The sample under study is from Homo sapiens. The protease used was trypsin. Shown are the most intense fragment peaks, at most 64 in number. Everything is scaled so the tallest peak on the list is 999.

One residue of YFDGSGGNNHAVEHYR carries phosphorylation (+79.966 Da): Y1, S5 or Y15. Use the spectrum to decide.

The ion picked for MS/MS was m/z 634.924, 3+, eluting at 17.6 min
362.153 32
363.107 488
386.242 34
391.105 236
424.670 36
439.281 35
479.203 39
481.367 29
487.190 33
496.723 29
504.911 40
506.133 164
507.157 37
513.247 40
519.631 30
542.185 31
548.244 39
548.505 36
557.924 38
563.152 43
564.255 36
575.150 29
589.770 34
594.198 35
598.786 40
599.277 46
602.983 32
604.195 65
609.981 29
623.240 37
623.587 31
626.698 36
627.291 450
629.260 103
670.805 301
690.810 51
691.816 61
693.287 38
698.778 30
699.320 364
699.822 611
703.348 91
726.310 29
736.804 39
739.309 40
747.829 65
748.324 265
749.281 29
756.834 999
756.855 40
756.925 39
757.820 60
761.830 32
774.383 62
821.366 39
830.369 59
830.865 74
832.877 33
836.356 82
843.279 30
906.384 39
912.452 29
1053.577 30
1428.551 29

The signal assigned to y12^2+ at 670.805, y13^2+ at 699.320 and y14^2+ at 756.834 is compatible with Y1 and not with S5. Agreement with y11^2+ at 627.291, y13^2+ at 699.320 and y14^2+ at 756.834 is found for Y1 but not for Y15. Assigned site Y1: Y(ph)FDGSGGNNHAVEHYR.

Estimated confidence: 99%
Fragment assignments:
mz,ion
756.834,y14^2+
699.822,y13^2+ isotope
363.107,a2
627.291,y11^2+
699.320,y13^2+
670.805,y12^2+
748.324,y14-NH3^2+
391.105,b2
506.133,b3
703.348,y5
830.865,y15^2+ isotope
747.829,y14-H2O^2+
774.383,y6
830.369,y15^2+
690.810,y13-NH3^2+
563.152,b4
598.786,y10^2+
513.247,y8^2+
821.366,y15-H2O^2+
589.770,y10-H2O^2+